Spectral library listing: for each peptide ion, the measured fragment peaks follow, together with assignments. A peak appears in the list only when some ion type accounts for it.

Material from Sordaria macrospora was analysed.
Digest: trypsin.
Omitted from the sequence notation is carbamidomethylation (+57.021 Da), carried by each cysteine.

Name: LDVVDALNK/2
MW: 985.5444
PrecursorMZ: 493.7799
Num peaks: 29
72.08 64 imm(V)
84.08 3 imm(K-NH3)
86.10 100 imm(L/I)
129.10 12 y1-H2O
147.11 6 y1
171.15 12 VV-CO internal
187.07 4 DA internal
187.11 10 DV-CO internal
199.14 6 VV internal
201.12 34 a2
215.10 8 DV internal
229.12 55 b2
244.13 6 y2-NH3
261.16 29 y2
286.14 9 VDA internal
300.15 6 DAL internal
300.19 4 a3
314.17 7 DVV internal
328.19 16 b3
357.21 2 y3-NH3
374.24 10 y3
385.21 6 VVDA internal
399.22 6 VDAL internal
445.28 22 y4
543.28 3 y5-NH3
560.30 40 y5
659.37 42 y6
758.44 31 y7
873.47 19 y8
Est. probability: 99%

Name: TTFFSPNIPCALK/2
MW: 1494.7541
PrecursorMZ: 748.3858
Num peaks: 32
120.08 60 imm(F)
129.10 2 y1-H2O
130.09 9 y1-NH3
147.11 5 y1
175.11 11 a2
185.09 21 b2-H2O
203.10 13 b2
212.10 7 PN internal
221.13 3 TF-CO internal
235.11 5 FS internal
249.12 5 TF internal
258.09 4 PC internal
267.15 19 FF-CO internal
295.14 12 FF internal
325.19 7 PNI internal
329.13 11 PCA internal
331.23 4 y3
332.16 37 b3-H2O
350.17 9 b3
364.17 3 FFS-H2O internal
382.18 8 FFS internal
412.22 4 SPNI internal
442.21 11 IPCA internal
456.75 6 y8++
491.26 5 y4
588.32 100 y5
701.40 10 y6
815.44 7 y7
912.50 87 y8
999.53 60 y9
1146.59 31 y10
1293.67 9 y11
Est. probability: 99%

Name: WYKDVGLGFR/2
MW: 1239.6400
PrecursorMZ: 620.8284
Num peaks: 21
86.10 4 imm(L/I)
136.08 6 imm(Y)
159.09 30 imm(W)
175.12 6 y1
292.16 6 YK internal
322.15 47 a2
350.15 5 b2
379.21 10 y3
437.74 4 y8-NH3++
446.26 21 y8++
461.22 4 b3-NH3
492.29 4 y4
527.79 10 y9++
549.32 37 y5
576.24 5 b4-NH3
593.28 6 b4
612.31 3 parent-NH3++
648.38 59 y6
763.41 100 y7
891.50 99 y8
1054.57 29 y9
Est. probability: 99%

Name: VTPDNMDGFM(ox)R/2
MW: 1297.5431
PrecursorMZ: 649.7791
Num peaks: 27
120.08 6 imm(F)
173.13 46 a2
175.12 11 y1
185.09 14 PD-CO internal
201.12 26 b2
213.09 27 PD internal
322.15 5 y2
327.13 29 PDN internal
462.25 21 y4-CH4SO
509.21 7 y4-NH3
517.72 33 y9-CH4SO++
526.24 42 y4
540.72 6 y9-H2O++
541.21 10 y9-NH3++
549.72 100 y9++
573.20 13 PDNMD internal
577.28 18 y5-CH4SO
600.24 13 y10++
641.27 38 y5
708.32 8 y6-CH4SO
772.31 20 y6
822.35 26 y7-CH4SO
886.36 44 y7
937.38 21 y8-CH4SO
1001.38 44 y8
1034.43 51 y9-CH4SO
1098.43 37 y9
Est. probability: 99%